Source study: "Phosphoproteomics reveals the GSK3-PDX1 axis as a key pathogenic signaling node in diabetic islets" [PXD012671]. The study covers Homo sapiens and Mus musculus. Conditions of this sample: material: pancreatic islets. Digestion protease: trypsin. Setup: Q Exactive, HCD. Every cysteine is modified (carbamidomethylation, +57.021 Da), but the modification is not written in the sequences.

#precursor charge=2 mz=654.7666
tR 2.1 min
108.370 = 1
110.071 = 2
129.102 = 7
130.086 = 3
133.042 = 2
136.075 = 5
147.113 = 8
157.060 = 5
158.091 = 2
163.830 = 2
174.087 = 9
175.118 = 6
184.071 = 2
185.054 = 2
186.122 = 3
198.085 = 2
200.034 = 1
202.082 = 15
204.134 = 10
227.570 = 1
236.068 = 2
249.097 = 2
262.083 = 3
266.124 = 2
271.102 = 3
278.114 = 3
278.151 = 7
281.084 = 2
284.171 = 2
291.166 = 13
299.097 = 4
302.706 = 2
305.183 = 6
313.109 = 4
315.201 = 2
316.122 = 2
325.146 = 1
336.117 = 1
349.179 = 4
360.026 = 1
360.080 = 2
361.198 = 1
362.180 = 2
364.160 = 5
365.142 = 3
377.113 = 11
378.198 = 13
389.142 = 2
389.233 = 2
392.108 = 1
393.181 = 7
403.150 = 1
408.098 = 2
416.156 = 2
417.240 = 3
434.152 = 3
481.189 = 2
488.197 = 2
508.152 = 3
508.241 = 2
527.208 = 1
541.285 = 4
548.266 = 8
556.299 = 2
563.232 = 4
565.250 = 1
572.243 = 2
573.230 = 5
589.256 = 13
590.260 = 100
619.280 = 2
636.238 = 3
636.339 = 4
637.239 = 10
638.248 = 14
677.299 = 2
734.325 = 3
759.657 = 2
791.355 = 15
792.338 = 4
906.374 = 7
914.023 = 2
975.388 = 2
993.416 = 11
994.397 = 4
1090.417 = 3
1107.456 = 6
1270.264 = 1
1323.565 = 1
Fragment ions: y1 at 147.11, y3 at 305.18, y6 at 548.27, y7 at 677.30, y8 at 734.33, y9 at 791.36, y10 at 906.37, y11 at 993.42, y12 at 1107.46, b2 at 202.08, b3 at 316.12, b4 at 403.15, y1-H2O at 129.10, y1-NH3 at 130.09, y11-H2O at 975.39, y11-H2O++ at 488.20, y12-NH3 at 1090.42, b2-H2O at 184.07, b2-NH3 at 185.05, b3-NH3 at 299.10, a2 at 174.09
Assignment: NSNSDGGEGGEGTK [secure]
PTMs: none; Calculated mass: 1307.5226 Da; Precursor error: -3.0 ppm; Bond coverage: 9 of 13; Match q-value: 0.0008; Source protein: ADP-ribosylation factor GTPase-activating protein 1 (ARFGAP1, Q8N6T3); Species: Homo sapiens